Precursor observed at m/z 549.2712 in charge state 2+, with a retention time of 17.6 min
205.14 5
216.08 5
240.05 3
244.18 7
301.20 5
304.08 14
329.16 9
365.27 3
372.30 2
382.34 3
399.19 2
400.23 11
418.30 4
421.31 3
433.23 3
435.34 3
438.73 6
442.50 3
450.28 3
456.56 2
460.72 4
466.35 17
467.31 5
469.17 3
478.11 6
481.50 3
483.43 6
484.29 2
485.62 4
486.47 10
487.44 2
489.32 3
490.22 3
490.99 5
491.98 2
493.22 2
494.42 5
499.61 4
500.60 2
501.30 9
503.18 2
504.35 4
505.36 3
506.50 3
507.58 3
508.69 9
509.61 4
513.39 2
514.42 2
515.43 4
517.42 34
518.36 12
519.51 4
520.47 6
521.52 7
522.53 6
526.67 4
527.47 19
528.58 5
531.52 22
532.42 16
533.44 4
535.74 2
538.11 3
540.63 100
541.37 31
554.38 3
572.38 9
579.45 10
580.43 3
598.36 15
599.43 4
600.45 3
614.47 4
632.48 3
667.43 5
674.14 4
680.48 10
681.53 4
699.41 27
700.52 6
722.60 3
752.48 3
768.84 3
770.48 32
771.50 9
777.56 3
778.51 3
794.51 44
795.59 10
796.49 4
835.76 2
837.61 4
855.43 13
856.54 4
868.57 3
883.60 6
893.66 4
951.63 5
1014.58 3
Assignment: M[+15.9949]GVNTITM[+15.9949]AK (prob. 99%)
PTMs: oxidation on M1 and oxidation on M8
Molecular formula: C44H80N12O16S2
Monoisotopic mass: 1096.5257 Da
Share of listed intensity explained: 32%
Backbone bonds with an ion: 6 of 9
Measured neutral mass: 1096.528 Da
Order not shown by the fragments: M1-G2, M8-K10
Fragment annotation: 365.27 y3 +M[+15.9949]AK | 466.35 y4 +T | 579.45 y5 +I | 680.48 y6 +T | 794.51 y7 +N | 893.66 y8 +V | 205.14 b2 +M[+15.9949]G | 418.30 b4 +VN | 632.48 b6 +TI | 400.23 b4-18 | 501.30 b5-18 | 614.47 b6-18 | 540.63 parent-18^2 | 467.31 y4+i | 580.43 y5+i | 681.53 y6+i | 795.59 y7+i

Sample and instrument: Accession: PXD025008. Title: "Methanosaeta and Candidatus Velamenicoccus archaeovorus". The sample: run type: fraction series; organism: Methanosaeta and Candidatus Velamenicoccus archaeovorus (enrichment culture); material: cells; medium: methanogenic medium with limonene as carbon source; fraction: gel slice 01. For digestion, trypsin was used. The fragmentation method was CID, and the measurements were made on LTQ Orbitrap Velos. Fragment masses are of low resolution, good to about 0.5 m/z.